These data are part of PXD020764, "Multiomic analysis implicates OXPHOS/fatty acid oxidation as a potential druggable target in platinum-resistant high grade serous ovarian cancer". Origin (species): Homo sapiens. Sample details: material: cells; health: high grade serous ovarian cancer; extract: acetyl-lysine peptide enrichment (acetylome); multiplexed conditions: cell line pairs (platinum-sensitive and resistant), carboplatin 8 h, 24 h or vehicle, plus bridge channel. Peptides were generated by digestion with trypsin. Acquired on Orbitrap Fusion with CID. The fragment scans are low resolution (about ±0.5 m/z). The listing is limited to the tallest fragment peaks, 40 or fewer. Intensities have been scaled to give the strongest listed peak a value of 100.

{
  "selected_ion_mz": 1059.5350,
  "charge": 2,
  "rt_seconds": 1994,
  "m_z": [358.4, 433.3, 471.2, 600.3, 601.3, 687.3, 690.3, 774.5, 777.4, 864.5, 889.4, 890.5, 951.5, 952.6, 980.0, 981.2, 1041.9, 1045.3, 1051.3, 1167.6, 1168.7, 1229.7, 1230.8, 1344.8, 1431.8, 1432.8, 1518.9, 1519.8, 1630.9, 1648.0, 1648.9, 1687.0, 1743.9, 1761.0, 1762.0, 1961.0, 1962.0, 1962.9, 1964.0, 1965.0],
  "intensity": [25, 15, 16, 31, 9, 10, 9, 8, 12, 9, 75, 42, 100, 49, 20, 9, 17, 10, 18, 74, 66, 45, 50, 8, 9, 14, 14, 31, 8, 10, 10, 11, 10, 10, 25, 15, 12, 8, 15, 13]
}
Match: (+229.16)-QIESSDYDSSSSK(+42.01)GK(+229.16) (99%)
Molecular formula: C83[13C]8H146N20[15N]2O35 | Theoretical neutral mass: 2117.0530 Da | Precursor mass error: +1.2 ppm | Bond coverage: 11 of 14 | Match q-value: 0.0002 | Protein's organism: Homo sapiens | Measured neutral mass: 2117.055 Da
Fragment matches: 433.3 y(2), 690.3 y(4), 777.4 y(5), 864.5 y(6), 951.5 y(7), 1229.7 y(9), 1344.8 y(10), 1431.8 y(11), 1518.9 y(12), 1761.0 y(14), 471.2 b(2), 600.3 b(3), 687.3 b(4), 774.5 b(5), 889.4 b(6), 1167.6 b(8), 1743.9 y(14)-NH3, 1051.3 parent-NH3++, 601.3 b(3) isotope, 890.5 b(6) isotope, 952.6 y(7) isotope, 1168.7 b(8) isotope